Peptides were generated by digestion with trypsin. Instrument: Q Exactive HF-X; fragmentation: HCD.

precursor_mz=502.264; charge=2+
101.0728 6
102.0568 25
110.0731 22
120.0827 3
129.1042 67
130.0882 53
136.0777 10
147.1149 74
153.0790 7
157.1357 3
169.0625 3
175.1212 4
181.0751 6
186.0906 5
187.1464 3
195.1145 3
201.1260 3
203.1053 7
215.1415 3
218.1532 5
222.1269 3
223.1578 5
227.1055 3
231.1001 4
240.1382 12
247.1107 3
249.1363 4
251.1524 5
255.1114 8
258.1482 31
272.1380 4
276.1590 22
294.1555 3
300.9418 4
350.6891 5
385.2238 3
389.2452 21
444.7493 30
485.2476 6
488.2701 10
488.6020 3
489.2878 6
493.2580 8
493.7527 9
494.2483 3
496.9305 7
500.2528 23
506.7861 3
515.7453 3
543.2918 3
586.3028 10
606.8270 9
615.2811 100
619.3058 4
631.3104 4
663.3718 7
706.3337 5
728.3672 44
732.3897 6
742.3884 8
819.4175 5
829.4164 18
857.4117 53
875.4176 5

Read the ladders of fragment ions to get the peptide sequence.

With a charge of 2+, the precursor at m/z 502.264 amounts to 1002.513 Da as a neutral molecule.

y ladder from the C-terminus, baseline water + proton = 19.018:
y1 147.1149: +128.0971 = K
y2 276.1590: +129.0441 = E
y3 389.2452: +113.0862 = L/I
y5 619.3058: +230.0606 = maybe D + D
y6 732.3897: +113.0839 = L/I
Gap from the last y ion to MH+: 271.13 = perhaps D + R (order unknown)

Take a proton (1.007) as the start and read the b series from the N-terminus:
b2 272.1380: +271.1307 = perhaps D + R (order unknown)
b3 385.2238: +113.0858 = L/I
b4 500.2528: +115.0290 = D
b5 615.2811: +115.0283 = D
b6 728.3672: +113.0861 = L/I
b7 857.4117: +129.0445 = E
From the last b ion up to MH+ less water: 128.10 = K

Partial sequence: [271.1307]LDDLEK. Any L could be I.

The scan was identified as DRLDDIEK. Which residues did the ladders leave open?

271.1307: DR, 271.128 by calculation
The whole peptide comes to 1002.498 Da, against 1002.513 measured.

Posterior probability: 99%
Peak annotations:
102.06 → immonium E
129.10 → y1-H2O
130.09 → y1-NH3
147.11 → y1
255.11 → b2-NH3
258.15 → y2-H2O
272.14 → b2
276.16 → y2
385.22 → b3
389.25 → y3
444.75 → y7++
493.26 → precursor-H2O++
493.75 → precursor-NH3++
500.25 → b4
615.28 → b5
619.31 → y5
728.37 → b6
732.39 → y6
829.42 → a7
857.41 → b7